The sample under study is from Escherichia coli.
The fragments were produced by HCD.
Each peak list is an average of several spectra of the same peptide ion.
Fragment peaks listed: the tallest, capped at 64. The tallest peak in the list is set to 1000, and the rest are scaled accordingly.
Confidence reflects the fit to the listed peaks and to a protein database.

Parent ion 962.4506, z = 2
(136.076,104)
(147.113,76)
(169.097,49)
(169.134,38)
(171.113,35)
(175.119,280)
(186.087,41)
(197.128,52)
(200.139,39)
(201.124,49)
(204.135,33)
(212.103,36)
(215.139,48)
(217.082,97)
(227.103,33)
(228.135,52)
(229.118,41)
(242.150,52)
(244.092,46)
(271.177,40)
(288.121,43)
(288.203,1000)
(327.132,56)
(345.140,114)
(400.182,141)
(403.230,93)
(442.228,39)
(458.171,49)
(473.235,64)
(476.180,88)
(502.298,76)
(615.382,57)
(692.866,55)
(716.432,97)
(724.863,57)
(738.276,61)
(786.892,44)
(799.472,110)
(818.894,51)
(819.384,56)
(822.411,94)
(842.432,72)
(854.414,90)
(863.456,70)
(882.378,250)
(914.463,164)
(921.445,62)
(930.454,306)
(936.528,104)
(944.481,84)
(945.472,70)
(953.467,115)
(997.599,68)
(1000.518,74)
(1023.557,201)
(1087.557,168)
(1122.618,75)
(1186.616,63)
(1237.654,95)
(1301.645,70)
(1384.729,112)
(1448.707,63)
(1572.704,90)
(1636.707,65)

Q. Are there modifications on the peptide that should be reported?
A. Affirmative: oxidation on M11.

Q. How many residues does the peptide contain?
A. Peptide length = 17 residues.

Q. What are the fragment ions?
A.
- y1, 175.12
- y2, 288.20
- y3, 403.23
- y4, 502.30
- y5, 615.38
- y6, 716.43
- y8, 1000.52
- y9, 1087.56
- y10, 1186.62
- y11, 1301.65
- y12, 1448.71
- y12++, 724.86
- y14++, 818.89
- y15++, 854.41
- b2, 217.08
- b3, 288.12
- b4, 345.14
- b5, 476.18
- b7, 738.28
- b15, 1636.71
- y2-NH3, 271.18
- y7-CH4SO, 799.47
- y8-CH4SO, 936.53
- y9-CH4SO, 1023.56
- y10-CH4SO, 1122.62
- y11-CH4SO, 1237.65
- y12-CH4SO, 1384.73
- y12-CH4SO++, 692.87
- y14-CH4SO++, 786.89
- y15-CH4SO++, 822.41
- b4-H2O, 327.13
- b5-H2O, 458.17
- b15-CH4SO, 1572.70
- p-CH4SO++, 930.45
- internal TI-H2O, 197.13
- internal DL-CO, 201.12
- internal TI, 215.14
- internal DL, 229.12
- internal DAG, 244.09
- y14++ M+1, 819.38

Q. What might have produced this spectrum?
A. TDAGMFDVSHM(ox)TIVDLR
Estimated probability: 99%
Could also be: none